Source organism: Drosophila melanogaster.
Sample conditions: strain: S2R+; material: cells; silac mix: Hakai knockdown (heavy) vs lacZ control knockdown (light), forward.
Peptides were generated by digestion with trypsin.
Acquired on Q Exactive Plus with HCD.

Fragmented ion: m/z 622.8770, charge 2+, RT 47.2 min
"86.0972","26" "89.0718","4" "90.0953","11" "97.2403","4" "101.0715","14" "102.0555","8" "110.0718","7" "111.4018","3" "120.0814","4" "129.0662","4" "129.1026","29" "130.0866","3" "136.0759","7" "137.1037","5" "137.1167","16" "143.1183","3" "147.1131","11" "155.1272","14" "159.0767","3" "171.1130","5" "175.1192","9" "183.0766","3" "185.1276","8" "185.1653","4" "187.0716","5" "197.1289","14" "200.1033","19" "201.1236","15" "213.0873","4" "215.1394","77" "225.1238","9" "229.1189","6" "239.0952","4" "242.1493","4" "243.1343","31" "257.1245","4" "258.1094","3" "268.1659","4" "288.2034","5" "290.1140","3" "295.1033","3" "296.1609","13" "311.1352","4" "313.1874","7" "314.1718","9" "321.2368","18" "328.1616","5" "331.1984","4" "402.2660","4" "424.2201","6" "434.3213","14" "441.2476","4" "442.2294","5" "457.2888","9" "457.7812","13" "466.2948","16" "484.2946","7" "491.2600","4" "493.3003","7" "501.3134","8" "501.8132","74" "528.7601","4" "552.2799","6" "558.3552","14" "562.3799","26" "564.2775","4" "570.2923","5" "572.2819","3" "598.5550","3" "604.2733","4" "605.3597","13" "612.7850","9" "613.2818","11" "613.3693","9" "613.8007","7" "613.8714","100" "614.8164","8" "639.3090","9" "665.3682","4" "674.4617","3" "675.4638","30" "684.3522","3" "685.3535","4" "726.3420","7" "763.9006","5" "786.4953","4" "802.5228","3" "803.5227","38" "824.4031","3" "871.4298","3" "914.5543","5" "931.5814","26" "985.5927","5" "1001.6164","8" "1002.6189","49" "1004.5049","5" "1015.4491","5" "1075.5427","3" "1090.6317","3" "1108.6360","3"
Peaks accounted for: {"155.1272": "y(1) +K(+8.01)", "321.2368": "y(2) +R(+10.01)", "434.3213": "y(3) +L", "562.3799": "y(4) +Q", "675.4638": "y(5) +L", "803.5227": "y(6) +Q", "402.2660": "y(6) 2+", "931.5814": "y(7) +Q", "466.2948": "y(7) 2+", "1002.6189": "y(8) +A", "501.8132": "y(8) 2+", "558.3552": "y(9) 2+ +I", "243.1343": "b(2) +EI", "314.1718": "b(3) +A", "442.2294": "b(4) +Q", "570.2923": "b(5) +Q", "1090.6317": "b(9)", "137.1167": "y(1)-H2O", "786.4953": "y(6)-NH3", "914.5543": "y(7)-NH3", "457.7812": "y(7)-NH3 2+", "985.5927": "y(8)-NH3", "493.3003": "y(8)-NH3 2+", "225.1238": "b(2)-H2O", "296.1609": "b(3)-H2O", "424.2201": "b(4)-H2O", "552.2799": "b(5)-H2O", "665.3682": "b(6)-H2O", "102.0555": "a(1)", "215.1394": "a(2)", "613.8714": "precursor-H2O 2+", "185.1276": "internal-IA", "200.1033": "internal-AQ", "242.1493": "internal-QL", "257.1245": "internal-QQ", "313.1874": "internal-IAQ", "328.1616": "internal-AQQ", "441.2476": "internal-IAQQ", "86.0972": "imm L/I", "101.0715": "imm Q"}
Possible peptides:
1. EIAQQLQLR(+10.01)K(+8.01) [0.99]
Formula: C41[13C]12H95N11[15N]6O16
Theoretical neutral mass: 1243.7367 Da
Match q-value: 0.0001
Organism: Drosophila melanogaster